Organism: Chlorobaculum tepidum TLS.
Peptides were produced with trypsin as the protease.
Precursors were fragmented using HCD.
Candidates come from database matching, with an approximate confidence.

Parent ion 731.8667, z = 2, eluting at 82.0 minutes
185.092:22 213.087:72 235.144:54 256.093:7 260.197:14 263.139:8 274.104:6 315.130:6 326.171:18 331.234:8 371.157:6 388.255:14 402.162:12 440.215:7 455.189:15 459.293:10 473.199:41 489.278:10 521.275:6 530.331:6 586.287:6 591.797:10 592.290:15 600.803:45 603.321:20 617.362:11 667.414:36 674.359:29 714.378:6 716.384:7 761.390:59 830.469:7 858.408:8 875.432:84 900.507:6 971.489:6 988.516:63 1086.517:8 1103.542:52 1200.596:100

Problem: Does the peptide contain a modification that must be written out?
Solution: Nope.

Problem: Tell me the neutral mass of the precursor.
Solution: The value is 1461.719 Da, the product of (m/z − 1.00728) and 2.

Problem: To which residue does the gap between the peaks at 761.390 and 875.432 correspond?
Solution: The distance between the peaks is 114.042, which fits the residue mass of asparagine (N), 114.043.

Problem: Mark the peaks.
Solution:
y4: 489.28
y5 +N: 603.32
y6 +A: 674.36
y7 +S: 761.39
y8 +N: 875.43
y9 +L: 988.52
y10 +D: 1103.54
y11 +P: 1200.60
y11(2+): 600.80
b2 +YV: 263.14
y8-NH3: 858.41
y9-NH3: 971.49
y10-NH3: 1086.52
y11-H2O(2+): 591.80
y11-NH3(2+): 592.29
a2: 235.14
internal PD-CO: 185.09
internal PD: 213.09
internal PDL: 326.17
internal PDLN: 440.22

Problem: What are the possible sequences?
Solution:
- YVPDLNSANSNIR (0.99)

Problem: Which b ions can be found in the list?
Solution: b2.